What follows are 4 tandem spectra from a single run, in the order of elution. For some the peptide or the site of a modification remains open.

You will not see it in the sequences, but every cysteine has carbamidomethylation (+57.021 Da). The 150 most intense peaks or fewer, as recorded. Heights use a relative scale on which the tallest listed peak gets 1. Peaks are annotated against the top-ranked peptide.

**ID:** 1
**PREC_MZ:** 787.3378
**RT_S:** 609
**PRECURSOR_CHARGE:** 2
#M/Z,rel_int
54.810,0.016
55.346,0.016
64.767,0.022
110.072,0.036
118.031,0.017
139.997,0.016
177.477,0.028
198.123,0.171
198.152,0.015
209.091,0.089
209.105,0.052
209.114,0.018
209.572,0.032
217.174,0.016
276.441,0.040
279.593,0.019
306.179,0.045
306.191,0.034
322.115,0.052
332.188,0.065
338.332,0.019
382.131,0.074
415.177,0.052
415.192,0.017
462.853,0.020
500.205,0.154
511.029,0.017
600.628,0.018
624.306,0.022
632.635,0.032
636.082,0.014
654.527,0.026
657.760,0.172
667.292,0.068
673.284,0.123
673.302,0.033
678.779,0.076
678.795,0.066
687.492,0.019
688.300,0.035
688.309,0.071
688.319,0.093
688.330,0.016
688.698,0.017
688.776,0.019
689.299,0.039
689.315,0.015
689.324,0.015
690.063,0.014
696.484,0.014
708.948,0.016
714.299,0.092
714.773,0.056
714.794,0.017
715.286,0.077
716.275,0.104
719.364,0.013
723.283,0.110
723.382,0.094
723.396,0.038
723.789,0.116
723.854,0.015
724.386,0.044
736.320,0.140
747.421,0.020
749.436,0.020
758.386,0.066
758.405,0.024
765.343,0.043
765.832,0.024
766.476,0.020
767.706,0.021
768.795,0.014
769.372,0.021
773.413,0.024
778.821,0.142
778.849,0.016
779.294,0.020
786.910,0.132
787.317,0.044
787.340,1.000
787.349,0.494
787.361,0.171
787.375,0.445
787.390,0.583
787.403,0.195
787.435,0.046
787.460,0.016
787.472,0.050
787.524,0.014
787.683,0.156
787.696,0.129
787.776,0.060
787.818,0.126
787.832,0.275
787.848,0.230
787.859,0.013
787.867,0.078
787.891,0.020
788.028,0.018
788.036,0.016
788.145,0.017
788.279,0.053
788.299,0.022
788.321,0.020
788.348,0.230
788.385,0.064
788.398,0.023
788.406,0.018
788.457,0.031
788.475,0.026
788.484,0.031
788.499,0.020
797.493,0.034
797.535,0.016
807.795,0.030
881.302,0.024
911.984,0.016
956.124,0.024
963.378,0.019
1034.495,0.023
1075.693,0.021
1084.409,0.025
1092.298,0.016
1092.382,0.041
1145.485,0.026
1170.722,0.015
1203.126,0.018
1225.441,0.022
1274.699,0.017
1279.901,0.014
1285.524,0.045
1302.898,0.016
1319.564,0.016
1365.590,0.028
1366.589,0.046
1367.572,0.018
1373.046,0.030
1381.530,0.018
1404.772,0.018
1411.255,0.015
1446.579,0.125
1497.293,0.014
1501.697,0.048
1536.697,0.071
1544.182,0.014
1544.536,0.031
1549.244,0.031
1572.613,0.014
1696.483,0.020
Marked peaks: none made
Hits: not identified

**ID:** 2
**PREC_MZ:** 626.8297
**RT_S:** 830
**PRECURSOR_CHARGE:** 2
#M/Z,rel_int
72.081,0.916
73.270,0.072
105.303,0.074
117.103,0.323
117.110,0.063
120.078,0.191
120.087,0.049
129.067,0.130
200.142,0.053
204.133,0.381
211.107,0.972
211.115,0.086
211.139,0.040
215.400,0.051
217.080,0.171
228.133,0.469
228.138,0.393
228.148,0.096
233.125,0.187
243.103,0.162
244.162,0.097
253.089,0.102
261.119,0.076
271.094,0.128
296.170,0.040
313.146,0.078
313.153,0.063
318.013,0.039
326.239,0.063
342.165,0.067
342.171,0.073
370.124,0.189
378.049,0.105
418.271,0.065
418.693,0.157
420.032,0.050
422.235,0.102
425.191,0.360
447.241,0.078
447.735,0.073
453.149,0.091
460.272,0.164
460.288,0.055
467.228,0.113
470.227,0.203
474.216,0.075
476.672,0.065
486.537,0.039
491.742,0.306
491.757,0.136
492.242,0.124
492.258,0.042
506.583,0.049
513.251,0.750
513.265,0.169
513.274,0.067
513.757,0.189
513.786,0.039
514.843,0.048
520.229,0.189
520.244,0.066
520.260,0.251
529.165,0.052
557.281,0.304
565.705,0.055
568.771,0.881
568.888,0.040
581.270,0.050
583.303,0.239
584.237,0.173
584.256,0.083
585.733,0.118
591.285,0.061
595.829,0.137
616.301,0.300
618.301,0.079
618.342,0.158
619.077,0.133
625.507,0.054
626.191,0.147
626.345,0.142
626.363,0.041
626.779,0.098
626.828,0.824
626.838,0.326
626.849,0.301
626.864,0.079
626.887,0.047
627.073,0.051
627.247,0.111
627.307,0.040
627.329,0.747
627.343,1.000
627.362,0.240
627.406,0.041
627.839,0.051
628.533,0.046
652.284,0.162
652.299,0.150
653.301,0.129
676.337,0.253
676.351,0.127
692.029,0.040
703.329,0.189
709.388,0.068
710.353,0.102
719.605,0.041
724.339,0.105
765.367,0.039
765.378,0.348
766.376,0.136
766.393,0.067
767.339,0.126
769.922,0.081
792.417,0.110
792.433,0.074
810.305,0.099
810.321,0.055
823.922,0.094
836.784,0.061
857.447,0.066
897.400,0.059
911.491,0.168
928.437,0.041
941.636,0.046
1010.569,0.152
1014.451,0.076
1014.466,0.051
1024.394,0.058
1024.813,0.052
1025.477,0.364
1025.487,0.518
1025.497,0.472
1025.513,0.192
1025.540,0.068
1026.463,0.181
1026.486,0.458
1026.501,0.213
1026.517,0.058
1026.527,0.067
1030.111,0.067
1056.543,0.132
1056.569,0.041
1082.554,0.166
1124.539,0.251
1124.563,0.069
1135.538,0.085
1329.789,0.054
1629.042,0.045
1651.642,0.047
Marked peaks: none made
Hits: no reliable match

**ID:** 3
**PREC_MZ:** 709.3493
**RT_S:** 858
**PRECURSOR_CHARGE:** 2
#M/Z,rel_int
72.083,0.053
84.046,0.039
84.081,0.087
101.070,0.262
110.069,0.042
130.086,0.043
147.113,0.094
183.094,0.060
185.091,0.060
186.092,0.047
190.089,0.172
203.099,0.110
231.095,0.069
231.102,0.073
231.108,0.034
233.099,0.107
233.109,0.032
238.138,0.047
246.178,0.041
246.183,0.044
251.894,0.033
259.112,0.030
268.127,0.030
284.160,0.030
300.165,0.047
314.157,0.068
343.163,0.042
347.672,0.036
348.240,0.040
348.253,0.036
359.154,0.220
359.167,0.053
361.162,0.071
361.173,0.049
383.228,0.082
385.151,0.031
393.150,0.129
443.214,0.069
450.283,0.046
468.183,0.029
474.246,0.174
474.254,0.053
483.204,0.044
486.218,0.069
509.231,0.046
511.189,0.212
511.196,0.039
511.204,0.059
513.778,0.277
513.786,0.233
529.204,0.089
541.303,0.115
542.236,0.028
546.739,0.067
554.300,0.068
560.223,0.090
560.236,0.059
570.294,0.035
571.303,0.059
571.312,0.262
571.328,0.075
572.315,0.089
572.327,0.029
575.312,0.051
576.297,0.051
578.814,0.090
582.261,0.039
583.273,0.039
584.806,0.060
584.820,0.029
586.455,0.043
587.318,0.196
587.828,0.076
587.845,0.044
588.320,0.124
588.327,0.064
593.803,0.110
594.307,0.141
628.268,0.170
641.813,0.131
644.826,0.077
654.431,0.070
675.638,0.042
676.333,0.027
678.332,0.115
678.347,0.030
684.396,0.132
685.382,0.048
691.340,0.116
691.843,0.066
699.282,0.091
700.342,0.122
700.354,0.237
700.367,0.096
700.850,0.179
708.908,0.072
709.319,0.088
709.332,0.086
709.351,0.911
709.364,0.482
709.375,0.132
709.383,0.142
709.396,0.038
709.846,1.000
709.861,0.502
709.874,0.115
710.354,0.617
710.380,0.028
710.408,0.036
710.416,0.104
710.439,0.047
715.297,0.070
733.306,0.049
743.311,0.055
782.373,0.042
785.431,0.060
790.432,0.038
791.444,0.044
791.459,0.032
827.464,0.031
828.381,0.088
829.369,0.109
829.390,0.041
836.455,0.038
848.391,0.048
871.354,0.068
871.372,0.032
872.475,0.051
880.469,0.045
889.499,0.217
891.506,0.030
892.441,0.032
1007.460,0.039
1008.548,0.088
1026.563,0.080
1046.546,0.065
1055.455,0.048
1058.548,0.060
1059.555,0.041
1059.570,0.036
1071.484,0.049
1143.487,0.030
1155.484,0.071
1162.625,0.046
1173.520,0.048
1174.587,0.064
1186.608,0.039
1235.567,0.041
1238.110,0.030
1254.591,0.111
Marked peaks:
y1 +K: 147.113
y2 +V: 246.183
y7: 790.432
y8 +V: 889.499
y9 +H: 1026.563
y9++: 513.786
y10++ +F: 587.318
y11++ +D: 644.826
b4: 529.204
b5 +V: 628.268
b6 +D: 743.311
b7 +Q: 871.354
b9 +VT: 1071.484
y1-NH3: 130.086
y8-NH3: 872.475
y9-H2O: 1008.548
y10-NH3++: 578.814
b4-H2O: 511.196
b10-NH3: 1155.484
precursor-H2O++: 700.342
precursor++: 709.351
VDQ internal: 343.163
imm(V): 72.083
imm(E-H2O): 84.046
imm(K-NH3): 84.081
imm(Q): 101.070
imm(H): 110.069
Hits:
1. EDFHVDQVTTVK (prob. 99%)
Mass error: -3.1 ppm | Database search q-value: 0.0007 | Source protein: Alpha-1-antitrypsin (SERPINA1, P01009) | Location: 230-241 | Specificity: one end was not made by the enzyme | Residues the ladder does not order: V8-T9

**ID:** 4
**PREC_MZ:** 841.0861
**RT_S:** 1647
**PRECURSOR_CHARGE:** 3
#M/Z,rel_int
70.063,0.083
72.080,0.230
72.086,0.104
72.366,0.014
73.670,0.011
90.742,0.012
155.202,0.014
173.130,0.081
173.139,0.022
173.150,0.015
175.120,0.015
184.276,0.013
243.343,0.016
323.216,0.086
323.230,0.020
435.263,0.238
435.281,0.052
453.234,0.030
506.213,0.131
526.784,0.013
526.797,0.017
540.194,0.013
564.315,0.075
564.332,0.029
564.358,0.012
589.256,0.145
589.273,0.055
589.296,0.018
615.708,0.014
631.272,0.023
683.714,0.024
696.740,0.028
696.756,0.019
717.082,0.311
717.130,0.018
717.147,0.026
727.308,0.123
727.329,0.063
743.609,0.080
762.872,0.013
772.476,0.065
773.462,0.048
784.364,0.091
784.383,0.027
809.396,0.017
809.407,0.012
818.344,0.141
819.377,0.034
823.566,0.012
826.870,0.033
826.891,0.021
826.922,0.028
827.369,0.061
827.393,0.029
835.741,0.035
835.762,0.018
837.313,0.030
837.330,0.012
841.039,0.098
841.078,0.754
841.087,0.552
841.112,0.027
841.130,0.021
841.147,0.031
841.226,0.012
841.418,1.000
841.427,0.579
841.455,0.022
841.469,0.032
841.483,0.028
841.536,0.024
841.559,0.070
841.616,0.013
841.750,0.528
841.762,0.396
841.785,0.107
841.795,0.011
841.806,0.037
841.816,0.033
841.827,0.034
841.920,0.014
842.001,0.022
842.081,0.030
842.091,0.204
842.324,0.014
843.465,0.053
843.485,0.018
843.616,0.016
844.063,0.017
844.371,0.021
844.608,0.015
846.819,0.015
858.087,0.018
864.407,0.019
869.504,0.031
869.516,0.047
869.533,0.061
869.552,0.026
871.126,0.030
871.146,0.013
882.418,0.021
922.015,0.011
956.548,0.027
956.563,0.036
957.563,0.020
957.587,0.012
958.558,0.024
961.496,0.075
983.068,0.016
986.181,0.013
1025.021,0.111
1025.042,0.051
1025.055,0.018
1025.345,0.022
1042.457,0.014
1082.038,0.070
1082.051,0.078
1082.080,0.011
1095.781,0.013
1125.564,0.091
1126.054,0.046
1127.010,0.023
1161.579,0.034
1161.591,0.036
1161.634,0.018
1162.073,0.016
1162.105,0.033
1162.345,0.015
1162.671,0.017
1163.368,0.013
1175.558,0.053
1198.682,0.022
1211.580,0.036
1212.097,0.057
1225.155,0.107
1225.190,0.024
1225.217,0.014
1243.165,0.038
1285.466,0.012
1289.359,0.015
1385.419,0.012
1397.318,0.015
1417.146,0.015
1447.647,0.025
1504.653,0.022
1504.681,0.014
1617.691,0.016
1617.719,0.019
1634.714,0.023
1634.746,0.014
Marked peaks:
y1 +R: 175.120
y8: 772.476
y9 +P: 869.516
y9++: 435.263
y10 +S: 956.548
y22++: 1082.038
y23++ +S: 1125.564
y25++ +TA: 1211.580
b8: 837.330
b17-H2O: 1634.714
a2: 173.130
precursor+++: 841.087
imm(P): 70.063
imm(V): 72.080
Hits:
1. VTASDPLDTLGSEGALSPGGVASLLR, carrying a calcium ion in place of two protons (+37.947 Da) at an undetermined site (prob. 40%)

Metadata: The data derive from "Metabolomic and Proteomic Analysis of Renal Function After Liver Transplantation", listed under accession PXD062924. Sampled organism(s): Homo sapiens. The sample: run type: pooled QC; method: iterative MS/MS, 8 µl injection, HSA/immunoglobulin depleted. Protease used: trypsin. Fragmentation by CID.